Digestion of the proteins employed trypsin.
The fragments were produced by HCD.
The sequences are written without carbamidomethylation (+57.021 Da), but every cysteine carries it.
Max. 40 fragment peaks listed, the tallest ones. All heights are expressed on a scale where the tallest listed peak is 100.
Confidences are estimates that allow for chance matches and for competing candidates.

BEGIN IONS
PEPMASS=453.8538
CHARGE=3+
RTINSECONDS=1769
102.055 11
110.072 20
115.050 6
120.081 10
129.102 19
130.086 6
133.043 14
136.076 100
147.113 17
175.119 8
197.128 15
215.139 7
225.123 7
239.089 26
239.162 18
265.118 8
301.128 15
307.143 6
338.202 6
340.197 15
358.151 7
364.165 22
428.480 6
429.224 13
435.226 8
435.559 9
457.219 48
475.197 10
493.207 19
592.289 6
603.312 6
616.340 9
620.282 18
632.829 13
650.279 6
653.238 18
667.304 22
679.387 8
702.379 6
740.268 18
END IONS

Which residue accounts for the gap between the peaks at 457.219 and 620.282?
Between the peaks lies a gap of 163.063, matching tyrosine (Y), for which the residue mass is 163.063.

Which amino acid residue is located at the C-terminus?
K = lysine.

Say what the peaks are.
147.113  y1 +K
307.143  y2 +C
364.165  y3 +G
493.207  y4 +E
653.238  y5 +C
740.268  y6 +S
301.128  b2 +HY
358.151  b3 +G
457.219  b4 +V
620.282  b5 +Y
129.102  y1-18
130.086  y1-17
475.197  y4-18
429.224  a4
592.289  a5
102.055  immonium E
110.072  immonium H
133.043  immonium C(cam)
136.076  immonium Y

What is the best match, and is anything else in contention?
HYGVYSCEGCK - 99%